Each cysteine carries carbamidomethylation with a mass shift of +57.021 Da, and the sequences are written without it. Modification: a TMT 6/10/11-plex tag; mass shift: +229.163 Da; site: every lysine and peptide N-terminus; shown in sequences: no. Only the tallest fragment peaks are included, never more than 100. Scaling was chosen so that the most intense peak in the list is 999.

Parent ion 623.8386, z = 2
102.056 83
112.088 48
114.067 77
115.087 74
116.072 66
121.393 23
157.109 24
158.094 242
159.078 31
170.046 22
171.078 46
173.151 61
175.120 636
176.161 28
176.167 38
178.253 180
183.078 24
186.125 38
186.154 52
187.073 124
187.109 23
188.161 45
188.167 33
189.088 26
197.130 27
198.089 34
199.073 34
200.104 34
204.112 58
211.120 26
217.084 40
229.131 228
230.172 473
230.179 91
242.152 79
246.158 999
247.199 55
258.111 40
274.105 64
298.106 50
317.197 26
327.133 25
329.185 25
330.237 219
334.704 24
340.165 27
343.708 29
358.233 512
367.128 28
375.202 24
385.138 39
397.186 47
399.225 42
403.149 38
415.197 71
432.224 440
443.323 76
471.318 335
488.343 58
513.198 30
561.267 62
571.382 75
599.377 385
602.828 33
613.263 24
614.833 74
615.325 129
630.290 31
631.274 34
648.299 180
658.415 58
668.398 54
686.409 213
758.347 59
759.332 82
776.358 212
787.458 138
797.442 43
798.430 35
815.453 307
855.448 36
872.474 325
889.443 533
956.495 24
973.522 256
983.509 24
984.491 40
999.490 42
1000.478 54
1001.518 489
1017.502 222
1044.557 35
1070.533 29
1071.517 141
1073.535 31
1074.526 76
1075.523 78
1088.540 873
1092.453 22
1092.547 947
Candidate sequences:
  QLQSEGEAR - 99%
Modified residues: only the fixed ones
Elemental formula: C48[13C]4H88N15[15N]O19
Precursor mass error: +8.8 ppm
Backbone bonds with an ion: 8 of 8
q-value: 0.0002
Labelled peaks:
102.06	immonium E
112.09	immonium R-17
157.11	y1-18
158.09	y1-17
159.08	int(EG-28)
175.12	y1
187.07	int(EG)
189.09	int(SE-28)
199.07	int(SE-18)
217.08	int(SE)
229.13	y2-17
230.17	cleaved tag
242.15	int(LQ)
246.16	y2
258.11	int(GEA)
274.11	int(SEG)
329.19	int(LQS)
330.24	a1
358.23	b1
375.20	y3
403.15	int(SEGE)
415.20	y4-17
432.22	y4
443.32	a2
471.32	b2
561.27	y5
571.38	a3
599.38	b3
614.83	prec-18^2
615.33	prec-17^2
630.29	y6-18
631.27	y6-17
648.30	y6
658.42	a4
668.40	b4-18
686.41	b4
758.35	y7-18
759.33	y7-17
776.36	y7
787.46	a5
797.44	b5-18
798.43	b5-17
815.45	b5
855.45	b6-17
872.47	b6
889.44	y8
973.52	a7
983.51	b7-18
984.49	b7-17
1001.52	b7

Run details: Species of origin: Desulfitobacterium hafniense DCB-2. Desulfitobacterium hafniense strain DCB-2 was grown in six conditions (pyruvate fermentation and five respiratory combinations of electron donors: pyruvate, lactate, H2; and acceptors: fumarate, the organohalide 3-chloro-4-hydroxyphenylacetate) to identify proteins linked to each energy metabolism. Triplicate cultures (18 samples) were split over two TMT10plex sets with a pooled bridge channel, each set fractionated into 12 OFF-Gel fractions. The digest was prepared with trypsin. MS2 spectra: HCD, acquired on Orbitrap Fusion Lumos.